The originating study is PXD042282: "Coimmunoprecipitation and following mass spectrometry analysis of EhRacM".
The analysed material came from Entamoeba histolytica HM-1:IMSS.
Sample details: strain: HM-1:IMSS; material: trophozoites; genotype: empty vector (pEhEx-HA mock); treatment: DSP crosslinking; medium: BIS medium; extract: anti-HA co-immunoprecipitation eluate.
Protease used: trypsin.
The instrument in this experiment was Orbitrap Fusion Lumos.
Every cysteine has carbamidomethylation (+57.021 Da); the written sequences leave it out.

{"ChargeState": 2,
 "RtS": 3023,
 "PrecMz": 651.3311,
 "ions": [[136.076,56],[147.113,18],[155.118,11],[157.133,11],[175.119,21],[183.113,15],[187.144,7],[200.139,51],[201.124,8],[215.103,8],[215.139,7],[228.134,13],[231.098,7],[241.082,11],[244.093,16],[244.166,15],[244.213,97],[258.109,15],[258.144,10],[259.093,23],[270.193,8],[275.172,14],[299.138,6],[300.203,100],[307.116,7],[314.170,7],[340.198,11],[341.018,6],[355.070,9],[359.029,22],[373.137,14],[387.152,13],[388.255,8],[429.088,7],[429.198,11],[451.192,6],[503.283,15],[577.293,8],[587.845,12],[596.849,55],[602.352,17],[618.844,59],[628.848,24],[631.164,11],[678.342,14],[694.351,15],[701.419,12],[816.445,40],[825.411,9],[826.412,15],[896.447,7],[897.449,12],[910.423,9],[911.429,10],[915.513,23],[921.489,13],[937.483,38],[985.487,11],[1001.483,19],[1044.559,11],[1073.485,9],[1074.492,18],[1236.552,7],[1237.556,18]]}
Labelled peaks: 147.113: y1, 258.109: b3, 258.144: y2-NH3, 275.172: y2, 387.152: b4, 388.255: y3, 503.283: y4, 602.352: y5, 701.419: y6, 816.445: y7, 915.513: y8, 1044.559: y9
ID: GAEEVDVVDIQK [99%]
Modified residues: none
Elemental formula: C55H92N14O22
Theoretical neutral mass: 1300.6511 Da
Share of listed intensity explained: 17%
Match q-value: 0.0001
Protein: RuvB-like helicase (EHI_091070, C4M7P4)
Protein positions: 414-425
Observed mass: 1300.648 Da
Order not shown by the fragments: G1-E3
Likely co-fragmented peptide: NLNEEIYYDTPHSEPK, charge 3, m/z 650.30; its peaks: 228.134: b2, 244.166: y2, 694.351: y6, 910.423: y8, 1073.485: y9, 1236.552: y10